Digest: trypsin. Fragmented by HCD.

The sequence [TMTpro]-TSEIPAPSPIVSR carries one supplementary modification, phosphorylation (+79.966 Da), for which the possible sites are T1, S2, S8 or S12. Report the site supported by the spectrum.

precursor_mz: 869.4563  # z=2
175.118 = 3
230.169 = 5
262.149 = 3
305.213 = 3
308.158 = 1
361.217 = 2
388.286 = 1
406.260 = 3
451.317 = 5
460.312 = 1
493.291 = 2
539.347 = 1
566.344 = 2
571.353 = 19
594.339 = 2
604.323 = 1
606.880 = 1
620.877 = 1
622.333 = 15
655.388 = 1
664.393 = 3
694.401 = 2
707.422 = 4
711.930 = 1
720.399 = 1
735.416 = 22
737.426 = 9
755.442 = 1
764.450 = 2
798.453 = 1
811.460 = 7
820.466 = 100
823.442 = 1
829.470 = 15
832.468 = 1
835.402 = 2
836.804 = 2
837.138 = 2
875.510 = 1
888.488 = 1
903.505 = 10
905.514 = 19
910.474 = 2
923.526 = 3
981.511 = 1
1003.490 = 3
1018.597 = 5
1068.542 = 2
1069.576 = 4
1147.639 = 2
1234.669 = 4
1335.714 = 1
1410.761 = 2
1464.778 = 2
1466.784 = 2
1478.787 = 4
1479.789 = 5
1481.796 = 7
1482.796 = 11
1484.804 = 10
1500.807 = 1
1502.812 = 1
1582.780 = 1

Modification site S8, peptide [TMTpro]-TSEIPAPS[Phospho]PIVSR. Ion(s) y2 at 262.149, y3 at 361.217 and y5 at 571.353: match for S8, no match for S12. b3 at 622.333, b4 at 735.416 and b6 at 903.505 can be explained by S8 but not by S2. b3 at 622.333, b4 at 735.416 and b6 at 903.505: consistent with S8, not with T1.

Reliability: 99%
Peak identities:
ion	m/z
y1	175.118
y2	262.149
intact tag	305.213
y3	361.217
b1	406.260
b2	493.291
y5	571.353
a3	594.339
b3-H2O	604.323
b3	622.333
a4	707.422
b4	735.416
y7-H3PO4	737.426
parent-H3PO4^2	820.466
b5	832.468
y7	835.402
a6	875.510
b6	903.505
y9-H3PO4	905.514
y9	1003.490
y10-H3PO4	1018.597
b8-H3PO4	1069.576
y11-H3PO4	1147.639
y12-H3PO4	1234.669